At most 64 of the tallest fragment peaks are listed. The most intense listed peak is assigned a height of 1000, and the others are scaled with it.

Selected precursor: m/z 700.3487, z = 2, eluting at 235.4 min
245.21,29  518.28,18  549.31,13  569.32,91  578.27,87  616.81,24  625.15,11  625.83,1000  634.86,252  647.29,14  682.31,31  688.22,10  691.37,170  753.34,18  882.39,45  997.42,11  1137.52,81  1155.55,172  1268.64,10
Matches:
#1 (tmt)-DGFGFEDGTLL, 99%
Mods: a TMT 6/10/11-plex tag on the N-terminus
Chemical formula: C61[13C]4H95N12[15N]O21
Calculated mass: 1398.6870 Da
Error: -3.0 ppm
Share of listed intensity explained: 32%
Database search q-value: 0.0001
From protein: Ectonucleoside triphosphate diphosphohydrolase 5 (Entpd5, Q6P6S9)
Residues: 388-398
Protein's organism: Rattus norvegicus
Precursor neutral mass: 1398.683 Da
Order taken from the database: D1-F3, G4-F5, G8-T9
Ion assignments:
245.21,y_2
518.28,y_5
549.31,b_3
578.27,a_4
647.29,y_6
691.37,precursor-18^2
753.34,b_5
882.39,b_6
997.42,b_7
1137.52,b_9-18
1155.55,b_9
1268.64,b_10

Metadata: organism=Rattus norvegicus. The sample: strain: Han Wistar (RjHan:WI); time: 12 weeks on diet; diet: CDAA and CSAA animals mixed in one TMT plex. Proteins were cut into peptides with trypsin. The spectra come from Orbitrap Fusion Lumos, and fragmentation was by CID. The fragment scans are low resolution (about ±0.5 m/z).